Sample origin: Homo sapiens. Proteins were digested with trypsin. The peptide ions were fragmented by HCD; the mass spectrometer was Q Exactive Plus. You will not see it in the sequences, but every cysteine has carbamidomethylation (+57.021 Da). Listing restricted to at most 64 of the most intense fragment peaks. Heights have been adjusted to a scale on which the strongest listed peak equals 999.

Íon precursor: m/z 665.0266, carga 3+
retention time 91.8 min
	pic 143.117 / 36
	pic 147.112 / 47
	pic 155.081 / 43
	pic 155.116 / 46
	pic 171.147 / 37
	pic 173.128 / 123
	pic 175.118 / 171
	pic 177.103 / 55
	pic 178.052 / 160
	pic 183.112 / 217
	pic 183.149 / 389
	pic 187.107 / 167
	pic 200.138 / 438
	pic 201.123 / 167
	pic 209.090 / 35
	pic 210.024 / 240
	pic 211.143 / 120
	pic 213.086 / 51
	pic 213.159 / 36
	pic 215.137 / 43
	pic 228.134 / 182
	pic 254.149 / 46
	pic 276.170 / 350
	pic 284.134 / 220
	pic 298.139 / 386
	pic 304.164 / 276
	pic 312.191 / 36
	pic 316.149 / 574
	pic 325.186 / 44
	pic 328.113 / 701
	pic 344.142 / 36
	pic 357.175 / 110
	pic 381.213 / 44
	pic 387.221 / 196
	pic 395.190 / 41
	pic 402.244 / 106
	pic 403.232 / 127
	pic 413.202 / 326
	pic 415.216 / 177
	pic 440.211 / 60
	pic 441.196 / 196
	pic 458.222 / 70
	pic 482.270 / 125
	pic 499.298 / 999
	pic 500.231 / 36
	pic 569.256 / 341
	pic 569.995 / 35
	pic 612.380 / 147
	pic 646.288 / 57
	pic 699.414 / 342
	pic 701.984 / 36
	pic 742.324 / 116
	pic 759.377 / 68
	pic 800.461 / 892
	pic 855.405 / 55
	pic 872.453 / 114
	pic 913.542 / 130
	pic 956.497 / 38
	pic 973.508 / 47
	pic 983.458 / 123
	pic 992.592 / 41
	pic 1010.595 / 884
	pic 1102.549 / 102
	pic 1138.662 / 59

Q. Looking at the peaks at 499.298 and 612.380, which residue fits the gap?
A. A gap of 113.082 fits leucine or isoleucine (L/I), residue mass 113.084.

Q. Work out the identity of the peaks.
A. 499.30: y5, 800.46: y8, 1010.60: y10, 328.11: internal PDD, 316.15: b3, 183.15: internal PI-CO, 298.14: b3-H2O, 699.41: y7, 569.26: internal PDDIQ, 413.20: internal TDVP, 183.11: b2-H2O, 441.20: internal PDDI, 387.22: a4, 228.13: internal GVA, 415.22: b4, 175.12: y1, 201.12: b2, 612.38: y6, 913.54: y9, 482.27: y5-NH3, 173.13: a2, 983.46: b9, 211.14: internal PI, 742.32: b7, 357.18: internal DIQ, 402.24: y4, 1138.66: y11, 855.41: b8, 213.09: internal PD, 254.15: internal PGV, 325.19: internal PGVA, 215.14: internal IT, 155.08: internal PG, 992.59: y10-H2O, 312.19: internal PIT, 344.14: internal DDI

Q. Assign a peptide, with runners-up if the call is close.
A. VTDVPDDIQPITSLPGVAR (confidence 0.99)

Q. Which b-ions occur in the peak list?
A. b2, b3, b4, b7, b8 and b9.